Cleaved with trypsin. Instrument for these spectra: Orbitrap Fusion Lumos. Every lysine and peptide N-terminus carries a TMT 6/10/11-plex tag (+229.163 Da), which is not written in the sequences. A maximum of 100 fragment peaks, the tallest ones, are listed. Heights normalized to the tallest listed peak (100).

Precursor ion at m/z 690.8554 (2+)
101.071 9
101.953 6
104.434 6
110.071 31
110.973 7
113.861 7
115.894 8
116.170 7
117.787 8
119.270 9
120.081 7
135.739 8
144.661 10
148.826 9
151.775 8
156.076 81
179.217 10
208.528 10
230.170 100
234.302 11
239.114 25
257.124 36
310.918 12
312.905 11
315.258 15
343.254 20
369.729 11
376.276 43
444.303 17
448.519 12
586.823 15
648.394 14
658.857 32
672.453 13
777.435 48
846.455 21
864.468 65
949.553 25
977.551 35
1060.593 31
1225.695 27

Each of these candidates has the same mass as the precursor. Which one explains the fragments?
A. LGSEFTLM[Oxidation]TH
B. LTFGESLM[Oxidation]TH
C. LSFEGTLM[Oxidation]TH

Result: B, LTFGESLM[Oxidation]TH. In terms of matched b and y ions, the counts are 5 for A, 8 for B and 5 for C.

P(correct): 99%
Explained peaks: [(230.170, "tag ion"), (156.076, "y1"), (864.468, "b6"), (777.435, "b5"), (257.124, "y2"), (977.551, "b7"), (658.857, "precursor-64^2"), (1060.593, "b8-64"), (110.071, "imm H"), (239.114, "y2-18"), (949.553, "a7"), (846.455, "b6-18"), (343.254, "b1"), (444.303, "b2"), (315.258, "a1"), (648.394, "b4"), (120.081, "imm F")]